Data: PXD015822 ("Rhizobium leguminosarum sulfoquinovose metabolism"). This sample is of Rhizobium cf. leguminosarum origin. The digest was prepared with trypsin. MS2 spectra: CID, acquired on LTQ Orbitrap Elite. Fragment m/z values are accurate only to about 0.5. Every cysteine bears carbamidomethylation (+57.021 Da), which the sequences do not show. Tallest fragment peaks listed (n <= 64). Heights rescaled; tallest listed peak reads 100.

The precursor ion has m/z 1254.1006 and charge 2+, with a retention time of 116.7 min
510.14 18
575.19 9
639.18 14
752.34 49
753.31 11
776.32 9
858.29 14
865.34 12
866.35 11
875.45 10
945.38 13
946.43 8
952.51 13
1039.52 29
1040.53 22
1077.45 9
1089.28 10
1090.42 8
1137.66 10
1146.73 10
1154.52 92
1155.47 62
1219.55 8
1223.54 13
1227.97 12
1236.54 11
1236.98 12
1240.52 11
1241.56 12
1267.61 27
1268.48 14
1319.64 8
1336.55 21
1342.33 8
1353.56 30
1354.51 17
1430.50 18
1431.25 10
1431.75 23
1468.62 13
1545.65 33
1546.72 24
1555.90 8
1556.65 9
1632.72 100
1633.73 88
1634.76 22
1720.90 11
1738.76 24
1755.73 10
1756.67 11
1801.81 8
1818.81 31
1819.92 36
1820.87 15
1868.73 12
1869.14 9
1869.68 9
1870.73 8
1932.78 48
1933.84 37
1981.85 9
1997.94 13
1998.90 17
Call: VVNVYNWSDYIDSSILEDFTK
Reliability: 0.99
Not ruled out: n/a
PTMs: none; Chemical formula: C115H167N25O38; Calculated monoisotopic mass: 2506.1904 Da; Precursor mass error: -1.5 ppm; Matched intensity: 79%; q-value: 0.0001
Assignments:
510.14 18 y4
575.19 9 b5
639.18 14 y5
752.34 49 y6
753.31 11 y6 M+1
776.32 9 n/a
858.29 14 b7-17
865.34 12 y7
866.35 11 n/a
875.45 10 b7
945.38 13 b8-17
946.43 8 b8-17 M+1
952.51 13 y8
1039.52 29 y9
1040.53 22 y9 M+1
1077.45 9 b9
1089.28 10 n/a
1090.42 8 n/a
1137.66 10 n/a
1146.73 10 n/a
1154.52 92 y10
1155.47 62 y10 M+1
1219.55 8 n/a
1223.54 13 b10-17
1227.97 12 n/a
1236.54 11 n/a
1236.98 12 n/a
1240.52 11 b10
1241.56 12 n/a
1267.61 27 y11
1268.48 14 y11 M+1
1319.64 8 n/a
1336.55 21 b11-17
1342.33 8 n/a
1353.56 30 b11
1354.51 17 b11 M+1
1430.50 18 n/a
1431.25 10 n/a
1431.75 23 n/a
1468.62 13 b12
1545.65 33 y13
1546.72 24 y13 M+1
1555.90 8 b13
1556.65 9 n/a
1632.72 100 y14
1633.73 88 y14 M+1
1634.76 22 n/a
1720.90 11 n/a
1738.76 24 b15-17
1755.73 10 b15
1756.67 11 b15 M+1
1801.81 8 y15-17
1818.81 31 y15
1819.92 36 y15 M+1
1820.87 15 n/a
1868.73 12 b16
1869.14 9 n/a
1869.68 9 n/a
1870.73 8 n/a
1932.78 48 y16
1933.84 37 y16 M+1
1981.85 9 n/a
1997.94 13 b17
1998.90 17 b17 M+1